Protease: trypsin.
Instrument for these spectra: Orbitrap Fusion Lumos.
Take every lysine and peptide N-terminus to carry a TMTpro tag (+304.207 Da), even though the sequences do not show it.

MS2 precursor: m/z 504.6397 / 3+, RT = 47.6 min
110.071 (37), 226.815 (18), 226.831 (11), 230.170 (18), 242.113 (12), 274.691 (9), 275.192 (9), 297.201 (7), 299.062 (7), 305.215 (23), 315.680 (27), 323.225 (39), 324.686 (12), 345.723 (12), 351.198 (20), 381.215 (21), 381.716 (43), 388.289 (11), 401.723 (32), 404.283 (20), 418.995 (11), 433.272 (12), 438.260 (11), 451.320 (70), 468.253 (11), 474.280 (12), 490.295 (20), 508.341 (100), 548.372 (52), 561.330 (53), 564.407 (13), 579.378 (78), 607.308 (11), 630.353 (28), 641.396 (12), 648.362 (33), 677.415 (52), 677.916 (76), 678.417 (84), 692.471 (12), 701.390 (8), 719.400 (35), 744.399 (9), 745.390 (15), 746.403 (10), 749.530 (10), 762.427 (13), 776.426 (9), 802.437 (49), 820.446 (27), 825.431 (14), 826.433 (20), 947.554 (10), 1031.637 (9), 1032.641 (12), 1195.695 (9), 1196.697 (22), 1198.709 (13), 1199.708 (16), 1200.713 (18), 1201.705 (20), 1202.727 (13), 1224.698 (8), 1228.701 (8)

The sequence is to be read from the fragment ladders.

At charge 3+, a precursor m/z of 504.6397 gives a neutral mass of 1510.897 Da.

y ions: C-terminus first, starting mass water plus a proton (19.018):
y1 451.320: +432.302 = K(+304.21)
y2 508.341: +57.021 = G
y3 579.378: +71.037 = A
The whole peptide (MH+) lies 932.53 above the last y ion, matching residues left unassigned

b series, read from the N-terminus, beginning at a proton (1.007):
b? 433.272: +432.265 = a gap consistent with Q, or A + G, after taking off the terminal +304.21
b? 490.295: +57.023 = G
b? 561.330: +71.035 = A
b? 648.362: +87.032 = S
b? 719.400: +71.038 = A
b? 820.446: +101.046 = T

Joining the ladders at b 820.446 and y 579.378: 113.09 = L/I

Reading, N- to C-terminus: [432.265 Da]GASATLAGK (unresolved stretches are given as masses). Read L as L or I.

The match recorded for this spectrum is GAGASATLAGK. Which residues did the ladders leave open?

432.265 = (tmtpro)-GA (calculated 432.266)
Calculated mass 1510.896 Da; observed 1510.897 Da.

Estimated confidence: 99%
Peak annotations: 305.215 -> intact tag | 433.272 -> b2 | 451.320 -> y1 | 490.295 -> b3 | 508.341 -> y2 | 561.330 -> b4 | 579.378 -> y3 | 630.353 -> b5-H2O | 648.362 -> b5 | 701.390 -> b6-H2O | 719.400 -> b6 | 802.437 -> b7-H2O | 820.446 -> b7